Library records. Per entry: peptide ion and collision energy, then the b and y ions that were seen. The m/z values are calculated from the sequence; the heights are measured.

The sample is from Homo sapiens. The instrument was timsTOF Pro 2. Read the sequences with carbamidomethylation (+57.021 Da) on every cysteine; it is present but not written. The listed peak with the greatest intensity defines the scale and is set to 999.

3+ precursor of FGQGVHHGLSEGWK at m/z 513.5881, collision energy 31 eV
390.2136 579 y3
457.2299 519 y8^2+
489.2456 302 b5
525.7594 388 y9^2+
575.2936 513 y10^2+
603.7861 421 b12^2+
603.8044 999 y11^2+
606.2882 513 y5
626.3045 434 b6
667.8336 421 y12^2+
696.3444 644 y13^2+
696.8258 539 b13^2+
719.3723 302 y6
763.3635 302 b7
776.3937 703 y7
913.4526 453 y8
1020.5010 355 b10
1050.5116 408 y9
1149.5436 388 b11
1206.5651 388 b12
1206.6014 342 y11

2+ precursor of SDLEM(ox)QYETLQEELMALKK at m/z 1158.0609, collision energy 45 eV
388.2918 679 y3
445.1929 575 b4
459.3289 500 y4
590.3694 396 y5
703.4535 377 y6
832.4961 462 y7
883.3502 565 b7
1012.3928 999 b8
1089.5973 349 y9
1303.7290 320 y11
1354.5831 415 b11

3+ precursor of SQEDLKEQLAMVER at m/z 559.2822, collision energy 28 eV
345.1405 415 b3
351.1768 352 b6^2+
403.2299 559 y3
479.7274 540 b8^2+
488.2500 138 y8^2+
534.2704 722 y4
536.2695 251 b9^2+
552.2975 559 y9^2+
571.7880 540 b10^2+
573.2515 390 b5
605.3076 999 y5
608.8395 534 y10^2+
666.3530 704 y11^2+
701.3464 245 b6
718.3916 408 y6
730.8743 754 y12^2+
830.3890 232 b7
846.4502 138 y7
958.4476 496 b8
975.4928 415 y8
1071.5317 189 b9
1103.5878 390 y9
1142.5688 75 b10

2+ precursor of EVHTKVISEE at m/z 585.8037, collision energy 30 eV
364.1350 147 y3
366.1772 338 b3
477.2191 735 y4
576.2875 455 y5
595.3198 169 b5
694.3882 764 b6
704.3825 676 y6
805.4302 441 y7
807.4723 999 b7
894.5043 88 b8
942.4891 507 y8
1023.5469 301 b9